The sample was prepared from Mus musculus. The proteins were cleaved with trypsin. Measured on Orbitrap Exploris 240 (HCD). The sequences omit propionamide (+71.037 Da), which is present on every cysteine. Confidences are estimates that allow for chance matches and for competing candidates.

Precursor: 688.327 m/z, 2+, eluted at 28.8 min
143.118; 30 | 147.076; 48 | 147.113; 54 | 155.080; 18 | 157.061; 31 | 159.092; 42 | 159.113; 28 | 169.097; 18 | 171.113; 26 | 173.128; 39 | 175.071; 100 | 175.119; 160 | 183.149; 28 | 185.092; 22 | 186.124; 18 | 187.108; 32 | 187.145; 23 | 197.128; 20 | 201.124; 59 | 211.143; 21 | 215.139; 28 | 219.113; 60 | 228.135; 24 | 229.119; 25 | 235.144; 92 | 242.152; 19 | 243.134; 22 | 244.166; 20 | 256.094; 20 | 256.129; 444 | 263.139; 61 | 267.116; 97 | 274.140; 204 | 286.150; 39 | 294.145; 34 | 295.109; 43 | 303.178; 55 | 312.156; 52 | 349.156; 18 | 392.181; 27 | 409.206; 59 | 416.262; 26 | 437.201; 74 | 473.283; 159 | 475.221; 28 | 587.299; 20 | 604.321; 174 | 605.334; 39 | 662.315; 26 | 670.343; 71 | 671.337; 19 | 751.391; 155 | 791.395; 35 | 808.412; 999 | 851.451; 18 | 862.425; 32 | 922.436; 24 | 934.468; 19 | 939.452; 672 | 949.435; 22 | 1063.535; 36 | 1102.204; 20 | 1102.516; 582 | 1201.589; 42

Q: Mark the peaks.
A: 175.119 = y_1 +R, 303.178 = y_2 +Q, 416.262 = y_3 +L, 473.283 = y_4 +G, 604.321 = y_5 +M, 751.391 = y_6 +F, 808.412 = y_7 +G, 939.452 = y_8 +M, 1102.516 = y_9 +Y, 1201.589 = y_10 +V, 175.071 = b_2 +SS, 274.140 = b_3 +V, 437.201 = b_4 +Y, 286.150 = y_2-NH3, 587.299 = y_5-NH3, 157.061 = b_2-H2O, 256.129 = b_3-H2O, 147.076 = a_2, 409.206 = a_4, 143.118 = internal-GL-CO, 159.113 = internal-SV-CO, 169.097 = internal-SV-H2O, 171.113 = internal-GL, 187.108 = internal-SV, 235.144 = internal-VY-CO, 242.152 = internal-LQ, 263.139 = internal-VY, 267.116 = internal-YM-CO, 295.109 = internal-YM

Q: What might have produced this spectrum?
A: SSVYMGFMGLQR
How sure: secure
Lower-ranked matches: n/a

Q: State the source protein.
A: Lactadherin (Mfge8, P21956), residues 167 to 178; the same sequence is also encoded elsewhere (other genes: 1).

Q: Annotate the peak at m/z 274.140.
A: m/z 274.140 is b_3: the first 3 residues (SSV), charge 1+.